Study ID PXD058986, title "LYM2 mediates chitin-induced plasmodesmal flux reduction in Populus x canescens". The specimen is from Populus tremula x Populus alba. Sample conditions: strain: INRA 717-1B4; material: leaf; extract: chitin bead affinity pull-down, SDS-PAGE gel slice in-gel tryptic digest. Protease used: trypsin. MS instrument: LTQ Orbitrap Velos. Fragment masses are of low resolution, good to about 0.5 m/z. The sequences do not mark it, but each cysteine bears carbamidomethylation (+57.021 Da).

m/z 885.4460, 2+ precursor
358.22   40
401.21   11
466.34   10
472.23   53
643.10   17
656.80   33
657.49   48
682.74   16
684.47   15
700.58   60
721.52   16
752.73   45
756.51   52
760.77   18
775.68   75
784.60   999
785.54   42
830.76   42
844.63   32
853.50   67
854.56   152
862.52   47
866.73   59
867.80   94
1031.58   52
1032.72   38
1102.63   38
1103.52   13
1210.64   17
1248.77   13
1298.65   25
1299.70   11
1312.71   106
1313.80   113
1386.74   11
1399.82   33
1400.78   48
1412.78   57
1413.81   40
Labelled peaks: 784.60 = y16^2 | 1312.71 = y13 | 700.58 = y14^2 | 1412.78 = b15 | 472.23 = y4 | 1031.58 = y10 | 756.51 = y7 | 358.22 = y3 | 1413.81 = b15 iso1 | 1102.63 = y11 | 1032.72 = y10 iso1 | 1399.82 = y14 | 1298.65 = b14 | 721.52 = b8-18 | 1103.52 = y11 iso1 | 1299.70 = b14 iso1
Candidate peptides:
#1 TTPASPLAM(+15.99)GAGQVNPNK (0.90)
Modifications: oxidation on M9
Elemental formula: C74H124N22O26S
Monoisotopic mass: 1768.8778 Da
Precursor error: -0.2 ppm
Matched intensity: 61%
Protein match: Subtilisin-like protease (D5086_0000224630, A0A4U5P755)